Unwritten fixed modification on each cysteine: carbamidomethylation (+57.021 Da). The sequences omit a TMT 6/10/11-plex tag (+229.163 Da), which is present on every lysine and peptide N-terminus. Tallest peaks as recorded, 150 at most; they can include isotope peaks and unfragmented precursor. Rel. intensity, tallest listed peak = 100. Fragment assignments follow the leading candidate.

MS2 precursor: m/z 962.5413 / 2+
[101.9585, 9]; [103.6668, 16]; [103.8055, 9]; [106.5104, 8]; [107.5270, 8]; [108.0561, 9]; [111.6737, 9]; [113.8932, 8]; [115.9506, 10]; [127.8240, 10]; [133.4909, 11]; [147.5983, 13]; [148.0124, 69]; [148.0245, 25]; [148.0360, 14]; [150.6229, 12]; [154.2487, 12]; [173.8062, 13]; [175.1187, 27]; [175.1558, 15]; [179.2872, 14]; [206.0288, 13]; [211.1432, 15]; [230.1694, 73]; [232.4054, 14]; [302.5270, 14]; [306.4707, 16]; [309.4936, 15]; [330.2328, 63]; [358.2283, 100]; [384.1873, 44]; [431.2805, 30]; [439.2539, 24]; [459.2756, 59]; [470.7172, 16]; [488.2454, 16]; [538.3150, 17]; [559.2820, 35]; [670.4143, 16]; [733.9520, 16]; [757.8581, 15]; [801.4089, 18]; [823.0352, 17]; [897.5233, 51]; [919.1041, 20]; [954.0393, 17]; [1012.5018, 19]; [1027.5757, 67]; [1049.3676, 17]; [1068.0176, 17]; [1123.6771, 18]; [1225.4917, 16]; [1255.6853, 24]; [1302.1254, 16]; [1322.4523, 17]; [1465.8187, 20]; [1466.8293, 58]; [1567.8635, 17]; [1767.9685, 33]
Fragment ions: 175.1187 y1 +R, 488.2454 y4 +SPE, 559.2820 y5 +A, 801.4089 y7 +LE, 1027.5757 y9 +LL, 1255.6853 y11 +ID, 1465.8187 y13 +PL, 358.2283 b1 +Q, 459.2756 b2 +T, 897.5233 b6, 384.1873 y3-NH3, 538.3150 b3-H2O, 330.2328 a1, 431.2805 a2, 954.0393 prec-NH3 2+, 211.1432 int. PL, 439.2539 int. PLID, 230.1694 cleaved tag
Call: QTPLIDLLLEASPER
Probability: 90%
Modified residues: only the fixed ones
Mass error: -10.4 ppm
Bond coverage: 8 of 14
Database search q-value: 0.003

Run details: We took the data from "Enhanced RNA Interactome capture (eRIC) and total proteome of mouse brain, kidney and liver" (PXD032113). The sample under study is from Mus musculus. Sample details: strain: C57BL/6J; genotype: wild type. Cleavage enzyme: trypsin. Which instrument? Orbitrap Fusion Lumos.